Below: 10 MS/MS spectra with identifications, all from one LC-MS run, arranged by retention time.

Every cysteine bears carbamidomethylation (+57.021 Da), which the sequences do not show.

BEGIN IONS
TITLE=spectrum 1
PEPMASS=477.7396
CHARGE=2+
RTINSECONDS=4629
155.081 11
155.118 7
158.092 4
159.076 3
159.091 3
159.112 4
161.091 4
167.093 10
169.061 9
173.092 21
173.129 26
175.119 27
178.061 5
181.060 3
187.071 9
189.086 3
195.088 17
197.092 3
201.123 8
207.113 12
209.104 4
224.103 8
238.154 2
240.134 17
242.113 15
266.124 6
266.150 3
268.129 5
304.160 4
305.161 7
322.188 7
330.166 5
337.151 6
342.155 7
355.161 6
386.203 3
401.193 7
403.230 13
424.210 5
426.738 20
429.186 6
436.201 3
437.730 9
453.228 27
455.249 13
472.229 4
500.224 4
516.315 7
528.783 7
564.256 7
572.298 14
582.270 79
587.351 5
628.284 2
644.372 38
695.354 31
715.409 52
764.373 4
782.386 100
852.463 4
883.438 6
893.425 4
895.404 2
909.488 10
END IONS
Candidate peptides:
1) ATSIEMFR (0.99)
Theoretical neutral mass: 953.4641 Da
Assigned peaks:
155.081 → b2-H2O
158.092 → y1-NH3
161.091 → int TS-CO
173.092 → b2
173.129 → int SI-CO
175.119 → y1
189.086 → int TS
201.123 → int SI
242.113 → b3-H2O
305.161 → y2-NH3
322.188 → y2
330.166 → int SIE
436.201 → y3-NH3
453.228 → y3
564.256 → y4-H2O
582.270 → y4
695.354 → y5
764.373 → y6-H2O
782.386 → y6
883.438 → y7

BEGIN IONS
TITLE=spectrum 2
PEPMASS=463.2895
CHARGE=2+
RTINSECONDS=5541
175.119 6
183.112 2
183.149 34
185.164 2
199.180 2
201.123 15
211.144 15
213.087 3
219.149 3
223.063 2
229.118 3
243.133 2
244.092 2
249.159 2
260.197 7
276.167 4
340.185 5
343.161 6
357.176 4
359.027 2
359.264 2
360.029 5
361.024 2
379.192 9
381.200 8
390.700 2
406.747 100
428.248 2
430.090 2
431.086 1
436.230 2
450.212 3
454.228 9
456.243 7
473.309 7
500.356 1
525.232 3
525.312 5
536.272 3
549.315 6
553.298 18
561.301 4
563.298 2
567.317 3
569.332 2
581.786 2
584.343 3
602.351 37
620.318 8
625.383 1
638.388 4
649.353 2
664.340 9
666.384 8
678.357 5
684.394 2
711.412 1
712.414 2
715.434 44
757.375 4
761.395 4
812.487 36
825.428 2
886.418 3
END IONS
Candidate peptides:
1) LPIENVLK (0.99)
Theoretical neutral mass: 924.5644 Da
Assigned peaks:
183.149 → a2
211.144 → b2
243.133 → int IE
244.092 → int EN
260.197 → y2
340.185 → int PIE
343.161 → int ENV
357.176 → int IEN
359.264 → y3
406.747 → y7 2+
454.228 → int PIEN
456.243 → int IENV
473.309 → y4
553.298 → int PIENV
567.317 → b5
584.343 → y5-H2O
602.351 → y5
638.388 → a6
649.353 → b6-NH3
666.384 → b6
715.434 → y6
812.487 → y7

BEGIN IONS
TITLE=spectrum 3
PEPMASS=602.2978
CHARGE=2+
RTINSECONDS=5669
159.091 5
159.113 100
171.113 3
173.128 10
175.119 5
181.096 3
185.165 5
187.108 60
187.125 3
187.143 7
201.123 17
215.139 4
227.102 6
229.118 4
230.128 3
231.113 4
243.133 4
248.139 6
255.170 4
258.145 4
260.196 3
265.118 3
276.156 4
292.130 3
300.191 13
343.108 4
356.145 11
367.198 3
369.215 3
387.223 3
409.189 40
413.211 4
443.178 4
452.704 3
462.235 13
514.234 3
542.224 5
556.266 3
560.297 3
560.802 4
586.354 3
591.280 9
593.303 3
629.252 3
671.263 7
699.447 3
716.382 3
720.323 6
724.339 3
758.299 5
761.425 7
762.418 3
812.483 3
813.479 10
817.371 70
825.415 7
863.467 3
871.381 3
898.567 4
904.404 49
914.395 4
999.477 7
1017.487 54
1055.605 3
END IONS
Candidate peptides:
1) SVLSPEEWEK (0.99)
Theoretical neutral mass: 1202.5819 Da
Assigned peaks:
159.091 → immonium W
159.113 → a2
173.128 → int LS-CO
187.108 → b2
201.123 → int LS
227.102 → int PE
258.145 → y2-H2O
276.156 → y2
300.191 → b3
356.145 → int PEE
369.215 → b4-H2O
387.223 → b4
409.189 → y6 2+
443.178 → int SPEE
452.704 → y7 2+
462.235 → y3
542.224 → int PEEW
591.280 → y4
671.263 → int PEEWE
720.323 → y5
817.371 → y6
904.404 → y7
999.477 → y8-H2O
1017.487 → y8

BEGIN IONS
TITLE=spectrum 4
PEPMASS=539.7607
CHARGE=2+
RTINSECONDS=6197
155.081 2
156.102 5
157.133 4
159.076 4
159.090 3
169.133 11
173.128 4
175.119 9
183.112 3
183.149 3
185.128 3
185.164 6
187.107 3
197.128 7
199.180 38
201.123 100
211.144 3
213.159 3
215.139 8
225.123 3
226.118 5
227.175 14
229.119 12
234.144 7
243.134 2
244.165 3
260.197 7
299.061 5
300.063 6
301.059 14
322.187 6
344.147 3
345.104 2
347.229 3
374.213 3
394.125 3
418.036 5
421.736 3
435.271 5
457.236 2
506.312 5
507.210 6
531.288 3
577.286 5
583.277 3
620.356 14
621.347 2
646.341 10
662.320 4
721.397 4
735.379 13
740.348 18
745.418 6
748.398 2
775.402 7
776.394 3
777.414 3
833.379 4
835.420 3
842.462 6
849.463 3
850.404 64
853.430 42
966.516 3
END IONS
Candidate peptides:
1) DIDDNALFR (0.99)
Theoretical neutral mass: 1077.5091 Da
Assigned peaks:
157.133 → int AL-CO
175.119 → y1
185.128 → int AL
201.123 → a2
229.119 → b2
322.187 → y2
344.147 → b3
345.104 → int DDN
435.271 → y3
506.312 → y4
620.356 → y5
735.379 → y6
833.379 → y7-NH3
850.404 → y7

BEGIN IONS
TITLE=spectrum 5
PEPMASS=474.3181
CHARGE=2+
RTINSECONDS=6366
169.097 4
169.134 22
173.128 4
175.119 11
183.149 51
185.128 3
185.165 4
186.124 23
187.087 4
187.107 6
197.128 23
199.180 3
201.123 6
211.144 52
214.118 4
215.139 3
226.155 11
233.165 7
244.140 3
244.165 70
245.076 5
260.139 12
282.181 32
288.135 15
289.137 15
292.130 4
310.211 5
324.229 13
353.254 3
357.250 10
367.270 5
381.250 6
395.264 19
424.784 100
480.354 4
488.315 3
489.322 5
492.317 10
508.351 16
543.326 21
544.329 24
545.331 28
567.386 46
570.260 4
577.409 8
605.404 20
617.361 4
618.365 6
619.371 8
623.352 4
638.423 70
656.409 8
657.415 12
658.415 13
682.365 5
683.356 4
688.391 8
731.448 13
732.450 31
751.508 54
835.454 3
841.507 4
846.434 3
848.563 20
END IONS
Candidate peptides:
1) VPLAPLLPK (0.99)
Theoretical neutral mass: 946.6215 Da
Assigned peaks:
169.097 → int AP
169.134 → a2
183.149 → int PL-CO
185.128 → int LA
197.128 → b2
211.144 → int PL
226.155 → y2-H2O
244.165 → y2
282.181 → int PLA
310.211 → b3
324.229 → int PLL
353.254 → a4
357.250 → y3
381.250 → b4
395.264 → int LAPL
424.784 → y8 2+
492.317 → int PLAPL
567.386 → y5
605.404 → int PLAPLL
638.423 → y6
751.508 → y7
848.563 → y8

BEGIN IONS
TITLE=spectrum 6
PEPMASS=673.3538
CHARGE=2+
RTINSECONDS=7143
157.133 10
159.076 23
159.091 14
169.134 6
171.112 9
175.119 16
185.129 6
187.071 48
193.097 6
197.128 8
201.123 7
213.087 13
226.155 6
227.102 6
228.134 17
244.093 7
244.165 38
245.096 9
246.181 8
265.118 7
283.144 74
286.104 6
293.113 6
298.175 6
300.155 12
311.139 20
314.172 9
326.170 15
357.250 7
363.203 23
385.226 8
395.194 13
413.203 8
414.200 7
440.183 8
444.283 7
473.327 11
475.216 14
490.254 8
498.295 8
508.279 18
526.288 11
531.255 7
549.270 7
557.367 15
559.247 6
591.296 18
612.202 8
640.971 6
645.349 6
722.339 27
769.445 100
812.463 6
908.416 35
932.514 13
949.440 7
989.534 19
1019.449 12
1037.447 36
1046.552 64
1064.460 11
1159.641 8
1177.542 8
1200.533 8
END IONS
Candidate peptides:
1) GELGGYPDLSLPK (0.99)
Theoretical neutral mass: 1344.6925 Da
Assigned peaks:
159.076 → a2
187.071 → b2
226.155 → y2-H2O
228.134 → int LGG
244.165 → y2
298.175 → int SLP
300.155 → b3
326.170 → int PDL
357.250 → y3
385.226 → y7 2+
413.203 → int PDLS
414.200 → b5
444.283 → y4
526.288 → int PDLSL
557.367 → y5
559.247 → b6-H2O
769.445 → y7
932.514 → y8
989.534 → y9
1046.552 → y10
1159.641 → y11

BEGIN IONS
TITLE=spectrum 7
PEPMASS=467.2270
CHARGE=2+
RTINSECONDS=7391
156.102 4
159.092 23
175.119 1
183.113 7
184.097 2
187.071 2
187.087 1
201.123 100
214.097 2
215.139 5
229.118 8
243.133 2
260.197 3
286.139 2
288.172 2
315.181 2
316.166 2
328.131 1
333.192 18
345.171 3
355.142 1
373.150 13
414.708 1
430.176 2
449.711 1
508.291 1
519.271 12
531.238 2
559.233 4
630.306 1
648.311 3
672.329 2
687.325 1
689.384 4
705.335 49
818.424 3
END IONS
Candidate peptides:
1) DLGEWWK (0.99)
Theoretical neutral mass: 932.4392 Da
Assigned peaks:
159.092 → immonium W
187.071 → int GE
201.123 → a2
229.118 → b2
286.139 → b3
315.181 → y2-H2O
316.166 → y2-NH3
333.192 → y2
355.142 → int GEW-H2O
373.150 → int GEW
519.271 → y3
559.233 → int GEWW
630.306 → y4-H2O
648.311 → y4
687.325 → y5-H2O
705.335 → y5
818.424 → y6

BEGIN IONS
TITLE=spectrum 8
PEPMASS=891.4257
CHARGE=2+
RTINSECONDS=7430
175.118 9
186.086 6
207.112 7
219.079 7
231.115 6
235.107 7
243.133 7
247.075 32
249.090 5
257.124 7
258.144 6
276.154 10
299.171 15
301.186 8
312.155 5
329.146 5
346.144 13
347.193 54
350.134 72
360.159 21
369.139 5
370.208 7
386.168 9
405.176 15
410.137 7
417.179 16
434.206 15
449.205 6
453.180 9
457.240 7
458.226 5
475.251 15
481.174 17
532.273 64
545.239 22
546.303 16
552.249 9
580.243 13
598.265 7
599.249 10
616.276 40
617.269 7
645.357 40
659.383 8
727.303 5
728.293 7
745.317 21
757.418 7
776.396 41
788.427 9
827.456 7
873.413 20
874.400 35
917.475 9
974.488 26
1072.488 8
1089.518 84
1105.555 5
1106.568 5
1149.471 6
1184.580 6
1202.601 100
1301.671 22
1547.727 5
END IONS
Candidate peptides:
1) AYDMVLN(+0.98)GEEIGGGSIR (0.99)
Theoretical neutral mass: 1780.8302 Da
Assigned peaks:
175.118 → y1
207.112 → a2
235.107 → b2
258.144 → int GSI
346.144 → int DMV
350.134 → b3
410.137 → int YDM
453.180 → a4
481.174 → b4
546.303 → y6
552.249 → a5
580.243 → b5
659.383 → y7
788.427 → y8
917.475 → y9
974.488 → y10
1072.488 → y11-NH3
1089.518 → y11
1184.580 → y12-H2O
1202.601 → y12
1301.671 → y13
1547.727 → y15

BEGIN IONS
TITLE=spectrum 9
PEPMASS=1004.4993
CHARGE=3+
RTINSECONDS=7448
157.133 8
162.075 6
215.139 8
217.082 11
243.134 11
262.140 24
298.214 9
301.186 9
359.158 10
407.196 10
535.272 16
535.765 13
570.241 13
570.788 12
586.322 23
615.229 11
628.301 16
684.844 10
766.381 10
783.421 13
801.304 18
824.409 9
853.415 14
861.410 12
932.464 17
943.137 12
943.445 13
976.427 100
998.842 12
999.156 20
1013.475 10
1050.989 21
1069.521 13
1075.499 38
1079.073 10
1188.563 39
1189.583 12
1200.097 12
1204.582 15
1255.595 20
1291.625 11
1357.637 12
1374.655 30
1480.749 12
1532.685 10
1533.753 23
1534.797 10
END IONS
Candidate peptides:
1) LALEDAGIKPEEVDYIN(+0.98)AHGTSTPLNDK (0.90)
Theoretical neutral mass: 3010.4771 Da
Assigned peaks:
157.133 → a2
262.140 → y2
298.214 → b3
359.158 → y3-NH3
535.272 → y10 2+
570.241 → int PEEVD
570.788 → y11 2+
586.322 → y5
628.301 → y12 2+
684.844 → y13 2+
766.381 → y14 2+
783.421 → b8
932.464 → y9
998.842 → p-NH3 3+
1050.989 → y19 2+
1069.521 → y10
1200.097 → y22 2+
1204.582 → b23-H2O 2+
1255.595 → y12
1357.637 → y25 2+
1480.749 → b14

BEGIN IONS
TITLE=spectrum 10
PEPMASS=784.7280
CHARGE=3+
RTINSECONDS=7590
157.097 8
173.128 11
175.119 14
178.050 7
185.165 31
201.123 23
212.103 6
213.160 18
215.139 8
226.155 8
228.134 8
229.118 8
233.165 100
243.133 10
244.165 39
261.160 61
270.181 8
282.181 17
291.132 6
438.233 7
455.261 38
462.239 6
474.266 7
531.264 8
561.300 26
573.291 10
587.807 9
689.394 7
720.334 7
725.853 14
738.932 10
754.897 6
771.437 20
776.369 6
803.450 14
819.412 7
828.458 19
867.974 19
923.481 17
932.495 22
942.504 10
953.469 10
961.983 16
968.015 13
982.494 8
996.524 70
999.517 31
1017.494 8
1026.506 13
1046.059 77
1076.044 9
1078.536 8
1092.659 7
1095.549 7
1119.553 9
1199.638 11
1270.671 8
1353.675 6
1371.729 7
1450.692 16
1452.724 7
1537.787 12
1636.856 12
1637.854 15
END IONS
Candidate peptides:
1) LSVEGVEEHTASLGNGPISALDR as its M+1 isotope (0.90)
Theoretical neutral mass: 2350.1765 Da
Assigned peaks:
173.128 → a2
175.119 → y1
201.123 → b2
282.181 → b3-H2O
474.266 → y4
561.300 → y5
754.897 → y15 2+
771.437 → y7
819.412 → y16 2+
828.458 → y8
942.504 → y9
953.469 → y19-NH3 2+
961.983 → y19 2+
982.494 → y10-NH3
999.517 → y10
1017.494 → y20-H2O 2+
1026.506 → y20 2+
1076.044 → y21 2+
1119.553 → y22 2+
1199.638 → y12
1270.671 → y13
1371.729 → y14

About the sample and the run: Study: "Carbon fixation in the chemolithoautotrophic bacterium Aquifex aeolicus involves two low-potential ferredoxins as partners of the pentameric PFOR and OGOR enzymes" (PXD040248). The sample originates from Aquifex aeolicus. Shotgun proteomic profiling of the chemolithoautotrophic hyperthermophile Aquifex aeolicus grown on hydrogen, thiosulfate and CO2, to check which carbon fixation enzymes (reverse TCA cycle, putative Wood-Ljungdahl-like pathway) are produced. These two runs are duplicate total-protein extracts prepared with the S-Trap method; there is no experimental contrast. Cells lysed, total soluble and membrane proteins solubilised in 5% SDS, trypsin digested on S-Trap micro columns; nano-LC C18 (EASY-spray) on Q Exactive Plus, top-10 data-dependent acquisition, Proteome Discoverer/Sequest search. Sample details: strain: VF5; material: cells; medium: SME mineral medium with thiosulfate under H2/CO2; time: late exponential phase; extract: total protein extract (5% SDS), S-Trap digestion. The digest was prepared with trypsin. For these spectra the fragmentation method was HCD.